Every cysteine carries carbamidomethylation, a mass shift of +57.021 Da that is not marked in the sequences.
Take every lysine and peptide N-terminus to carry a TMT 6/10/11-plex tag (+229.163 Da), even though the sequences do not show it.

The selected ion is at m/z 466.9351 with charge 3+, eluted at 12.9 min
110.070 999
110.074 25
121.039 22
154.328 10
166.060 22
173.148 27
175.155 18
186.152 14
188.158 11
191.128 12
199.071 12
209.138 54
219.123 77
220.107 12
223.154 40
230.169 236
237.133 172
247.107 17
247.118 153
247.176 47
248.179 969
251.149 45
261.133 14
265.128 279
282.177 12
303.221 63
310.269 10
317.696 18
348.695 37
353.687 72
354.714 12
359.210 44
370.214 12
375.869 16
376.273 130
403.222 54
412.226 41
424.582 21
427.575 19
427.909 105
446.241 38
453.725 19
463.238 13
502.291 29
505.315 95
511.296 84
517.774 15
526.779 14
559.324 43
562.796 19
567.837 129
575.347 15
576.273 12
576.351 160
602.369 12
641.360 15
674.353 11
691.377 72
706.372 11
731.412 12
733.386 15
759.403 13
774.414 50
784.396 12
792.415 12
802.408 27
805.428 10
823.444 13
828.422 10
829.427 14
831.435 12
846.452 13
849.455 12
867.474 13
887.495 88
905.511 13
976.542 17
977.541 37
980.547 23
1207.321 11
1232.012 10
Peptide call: ESIM[+15.9949]VAFK (90%)
Calculated mass: 1397.7994 Da | Error: -11.4 ppm | Share of listed intensity explained: 10% | Stretches of unproven order: M4-V5, A6-F7
Peak annotations: 230.169 tag ion; 359.210 b(1); 376.273 y(1); 412.226 y(5)-NH3²⁺; 446.241 b(2); 559.324 b(3); 805.428 b(5)

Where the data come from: The digestion used trypsin. The fragmentation method was HCD.